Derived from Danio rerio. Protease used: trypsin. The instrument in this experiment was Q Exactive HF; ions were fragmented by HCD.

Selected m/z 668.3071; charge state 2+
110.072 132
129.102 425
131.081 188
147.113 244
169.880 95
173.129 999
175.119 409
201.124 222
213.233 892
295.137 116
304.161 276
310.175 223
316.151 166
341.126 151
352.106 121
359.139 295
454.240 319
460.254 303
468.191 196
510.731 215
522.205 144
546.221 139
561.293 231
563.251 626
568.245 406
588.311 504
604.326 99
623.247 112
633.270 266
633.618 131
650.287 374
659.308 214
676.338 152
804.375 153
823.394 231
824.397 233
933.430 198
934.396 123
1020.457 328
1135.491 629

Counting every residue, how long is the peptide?
It has 11 residues.

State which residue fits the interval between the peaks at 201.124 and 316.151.
Observed 115.027, residue mass 115.027, matched to aspartate (D).

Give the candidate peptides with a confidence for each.
SLDSEQDKEER - 99%

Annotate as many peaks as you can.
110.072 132 ?
129.102 425 ?
131.081 188 ?
147.113 244 ?
169.880 95 ?
173.129 999 a2
175.119 409 y1
201.124 222 b2
213.233 892 ?
295.137 116 ?
304.161 276 y2
310.175 223 ?
316.151 166 b3
341.126 151 ?
352.106 121 ?
359.139 295 ?
454.240 319 ?
460.254 303 ?
468.191 196 ?
510.731 215 y8^2
522.205 144 ?
546.221 139 ?
561.293 231 y4
563.251 626 ?
568.245 406 y9^2
588.311 504 ?
604.326 99 ?
623.247 112 ?
633.270 266 ?
633.618 131 ?
650.287 374 ?
659.308 214 prec-18^2
676.338 152 y5
804.375 153 y6
823.394 231 ?
824.397 233 ?
933.430 198 y7
934.396 123 ?
1020.457 328 y8
1135.491 629 y9

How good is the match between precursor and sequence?
The error is +3.5 ppm relative to the theoretical m/z of 668.3048.

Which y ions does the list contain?
y1, y2, y4, y5, y6, y7, y8 and y9.

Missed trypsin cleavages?
The chain stayed uncut after K8, which makes 1.